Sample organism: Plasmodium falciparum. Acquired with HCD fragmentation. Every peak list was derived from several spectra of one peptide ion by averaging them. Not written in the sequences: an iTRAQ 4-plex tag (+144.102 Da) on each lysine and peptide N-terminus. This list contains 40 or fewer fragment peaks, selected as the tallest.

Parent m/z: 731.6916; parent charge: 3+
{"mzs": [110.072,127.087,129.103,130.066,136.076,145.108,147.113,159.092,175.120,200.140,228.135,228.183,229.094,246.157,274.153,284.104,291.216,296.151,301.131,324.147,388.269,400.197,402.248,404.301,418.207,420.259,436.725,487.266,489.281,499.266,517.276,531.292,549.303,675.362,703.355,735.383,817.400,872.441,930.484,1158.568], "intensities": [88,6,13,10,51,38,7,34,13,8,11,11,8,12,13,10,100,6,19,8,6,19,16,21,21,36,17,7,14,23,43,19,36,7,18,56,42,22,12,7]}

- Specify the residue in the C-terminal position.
  That is lysine (K).

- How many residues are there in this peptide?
  The peptide is 15 residues long.

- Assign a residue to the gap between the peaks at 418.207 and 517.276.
  The residue mass of valine (V) is 99.068, which matches the gap of 99.069.

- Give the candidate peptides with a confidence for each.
  EGSVWNINNYHWEEK
Est. probability: 99%

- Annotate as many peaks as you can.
  - 291.216: y(1)+
- 420.259: y(2)+
- 549.303: y(3)+
- 735.383: y(4)+
- 872.441: y(5)+
- 436.725: y(5)++
- 274.153: b(1)+
- 418.207: b(3)+
- 517.276: b(4)+
- 703.355: b(5)+
- 817.400: b(6)+
- 930.484: b(7)+
- 1158.568: b(9)+
- 402.248: y(2)-H2O+
- 531.292: y(3)-H2O+
- 400.197: b(3)-H2O+
- 499.266: b(4)-H2O+
- 246.157: a(1)+
- 489.281: a(4)+
- 675.362: a(5)+
- 200.140: internal NI-CO
- 228.135: internal NI
- 229.094: internal NN
- 296.151: internal HW-CO
- 301.131: internal WN
- 324.147: internal HW
- 110.072: imm H
- 136.076: imm Y
- 159.092: imm W
- 145.108: cleaved tag

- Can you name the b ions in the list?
  b1, b3, b4, b5, b6, b7 and b9.

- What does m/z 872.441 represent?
  Peak m/z 872.441 -> y(5)+: the last 5 residues (HWEEK), charge 1+.

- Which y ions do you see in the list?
  y1, y2, y3, y4 and y5.